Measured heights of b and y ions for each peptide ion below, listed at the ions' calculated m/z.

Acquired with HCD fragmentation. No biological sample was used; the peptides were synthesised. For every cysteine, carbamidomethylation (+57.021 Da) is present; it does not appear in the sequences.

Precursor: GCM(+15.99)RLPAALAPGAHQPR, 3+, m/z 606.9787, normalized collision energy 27
<pre>
175.119:6 y1
272.172:4 y2
333.178:3 y6++
381.704:100 y7++
400.230:5 y3
401.689:6 b7++
417.222:16 y8++
437.207:24 b8++
473.764:2 y9++
493.749:35 b9++
529.268:17 b10++
537.289:8 y4
608.326:4 y5
634.280:3 b5
665.348:9 y6
710.353:2 b14++
762.401:91 y7
774.382:3 b15++
802.370:3 b7
833.438:13 y8
873.407:18 b8
946.522:2 y9
986.491:12 b9
1057.528:36 b10
</pre>

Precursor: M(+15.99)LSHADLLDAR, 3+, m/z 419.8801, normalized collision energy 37
<pre>
175.119:19 y1
246.156:100 y2
261.127:1 b2
336.145:1 b6++
361.183:31 y3
455.741:1 y8++
474.267:16 y4
485.218:1 b4
556.255:1 b5
587.351:13 y5
671.282:4 b6
702.378:10 y6
773.415:10 y7
784.366:1 b7
</pre>

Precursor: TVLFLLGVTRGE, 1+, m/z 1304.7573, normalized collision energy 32
<pre>
201.123:42 b2
314.207:87 b3
361.183:20 y3
461.276:100 b4
462.231:13 y4
561.299:11 y5
574.360:45 b5
618.321:30 y6
687.444:9 b6
731.405:20 y7
744.465:28 b7
843.534:14 b8
844.489:11 y8
944.582:8 b9
991.557:10 y9
1100.683:51 b10
1104.641:18 y10
1157.704:18 b11
1203.710:10 y11
</pre>

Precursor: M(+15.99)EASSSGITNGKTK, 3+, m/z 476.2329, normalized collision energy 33
<pre>
147.113:8 y1
248.160:13 y2
274.164:5 y5++
277.085:19 b2
324.687:18 y6++
348.122:17 b3
376.255:4 y3
381.229:4 y7++
409.740:5 y8++
433.277:27 y4
435.154:6 b4
453.256:14 y9++
496.772:9 y10++
540.288:10 y11++
547.320:38 y5
575.807:7 y12++
640.328:4 y13++
648.367:100 y6
666.240:10 b7
761.452:7 y7
818.473:14 y8
905.505:8 y9
992.537:5 y10
</pre>

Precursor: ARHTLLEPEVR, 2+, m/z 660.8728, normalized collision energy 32
<pre>
175.119:37 y1
228.146:19 b2
274.187:100 y2
365.204:3 b3
411.235:3 b7++
459.761:3 b8++
500.283:57 y4
524.283:5 b9++
547.304:10 y9++
573.817:2 b10++
579.336:5 b5
625.354:3 y10++
629.325:9 y5
692.420:10 b6
742.409:13 y6
821.463:55 b7
855.493:15 y7
918.516:2 b8
956.541:21 y8
1047.558:65 b9
1093.600:38 y9
1146.627:10 b10
</pre>

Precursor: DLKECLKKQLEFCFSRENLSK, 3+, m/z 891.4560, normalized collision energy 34
<pre>
147.113:100 y1
229.118:40 b2
234.145:45 y2
347.229:15 y3
486.256:28 b4
833.448:20 y7
893.451:28 y14++
957.499:22 y15++
980.516:18 y8
1094.056:28 y17++
1140.547:30 y9
1158.577:30 y18++
</pre>

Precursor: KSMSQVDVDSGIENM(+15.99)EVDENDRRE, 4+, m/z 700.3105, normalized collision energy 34
<pre>
148.060:56 y1
216.134:14 b2
230.635:16 y3++
304.162:44 y2
331.171:9 b6++
345.170:14 y5++
347.175:25 b3
388.684:15 b7++
409.691:54 y6++
434.207:16 b4
460.263:84 y3
467.205:22 y7++
516.739:44 y8++
539.248:7 b10++
562.265:89 b5
581.260:48 y9++
654.778:32 y10++
661.334:51 b6
689.333:18 y5
711.799:100 y11++
818.375:26 y6
819.361:12 b15++
832.863:32 y13++
861.373:54 y14++
875.429:31 b8
904.889:57 y15++
962.403:44 y16++
990.456:28 b9
1069.451:11 y18++
1134.510:25 b11
</pre>